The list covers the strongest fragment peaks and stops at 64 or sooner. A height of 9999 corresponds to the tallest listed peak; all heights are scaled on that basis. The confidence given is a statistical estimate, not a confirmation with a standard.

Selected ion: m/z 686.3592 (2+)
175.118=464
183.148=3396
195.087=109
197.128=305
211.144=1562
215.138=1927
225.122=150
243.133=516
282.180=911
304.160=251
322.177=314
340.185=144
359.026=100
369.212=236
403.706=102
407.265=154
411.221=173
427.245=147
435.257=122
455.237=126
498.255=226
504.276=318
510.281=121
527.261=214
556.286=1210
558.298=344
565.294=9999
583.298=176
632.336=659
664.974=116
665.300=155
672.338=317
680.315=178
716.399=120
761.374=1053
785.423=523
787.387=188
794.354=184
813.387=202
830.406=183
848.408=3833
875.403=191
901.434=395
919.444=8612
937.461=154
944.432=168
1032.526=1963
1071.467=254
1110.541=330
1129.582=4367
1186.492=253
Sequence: EIPIASEQSLER
Estimated confidence: 0.99
Other candidates: -
Chemical formula: C58H98N16O22; Calculated monoisotopic mass: 1370.7042 Da; Error: -0.2 ppm; Intensity explained: 89%; Cleavages seen: 9 of 11; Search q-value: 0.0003
Fragment annotation:
mz,ion
175.118,y1
304.160,y2
504.276,y4
632.336,y5
761.374,y6
848.408,y7
919.444,y8
1032.526,y9
1129.582,y10
565.294,y10^2+
243.133,b2
340.185,b3
901.434,y8-H2O
556.286,y10-H2O^2+
225.122,b2-H2O
322.177,b3-H2O
435.257,b4-H2O
937.461,b9-H2O
215.138,a2
183.148,int IP-CO
211.144,int IP
282.180,int PIA
369.212,int PIAS
498.255,int PIASE
Further peaks fit a co-eluting peptide: KDGLM(+15.99)ATHDEETENFFR (3+), giving y4 583.298, y6 813.387, y8 1071.467, y9 1186.492

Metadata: Material from Arabidopsis thaliana was analysed. Sample conditions: material: cell suspension culture; extract: GSrhino affinity purification, on-bead digest. The protease used was trypsin. Recorded on Q Exactive.